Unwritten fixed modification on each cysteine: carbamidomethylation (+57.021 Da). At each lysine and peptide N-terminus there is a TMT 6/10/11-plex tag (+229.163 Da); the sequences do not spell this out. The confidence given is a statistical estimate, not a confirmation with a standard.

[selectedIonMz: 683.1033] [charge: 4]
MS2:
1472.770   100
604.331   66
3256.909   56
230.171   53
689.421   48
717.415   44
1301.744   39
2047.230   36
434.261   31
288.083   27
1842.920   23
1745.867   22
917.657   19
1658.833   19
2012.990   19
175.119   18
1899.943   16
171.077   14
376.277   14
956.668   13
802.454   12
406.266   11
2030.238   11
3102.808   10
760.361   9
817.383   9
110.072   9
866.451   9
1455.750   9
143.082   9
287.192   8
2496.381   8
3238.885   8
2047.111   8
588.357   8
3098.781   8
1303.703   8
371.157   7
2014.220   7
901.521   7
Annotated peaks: y1+ (175.119), y8+ (760.361), y9+ (817.383), y13+ (1472.770), y15+ (1658.833), y16+ (1745.867), y17+ (1842.920), y18+ (1899.943), y19+ (2012.990), b1+ (287.192), b2+ (434.261), b4+ (604.331), b5+ (717.415), y13-NH3+ (1455.750), a2+ (406.266), a5+ (689.421), int. P(ox)G-CO (143.082), int. P(ox)G (171.077), int. PSGE (371.157), tag ion (230.171)
Candidate: GFP(ox)GLP(ox)GPSGEP(ox)GKQGPSGASGER [moderate, 70%] or anything else [very weak, 30%]

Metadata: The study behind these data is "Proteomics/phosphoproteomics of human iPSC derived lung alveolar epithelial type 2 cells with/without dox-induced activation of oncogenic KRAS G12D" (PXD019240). Sample origin: Homo sapiens. Conditions of this sample: strain: iPSC line with NKX2-1 GFP and SFTPC tdTomato reporters; material: iPSC-derived alveolar epithelial type 2 cells; genotype: doxycycline-inducible KRAS G12D in AAVS1; extract: whole proteome; tmt mix: doxycycline vs vehicle. The proteins had been digested by trypsin. Spectra from Q Exactive HF-X. Where isotope peaks gave a fragment's charge, it was converted to its singly charged m/z.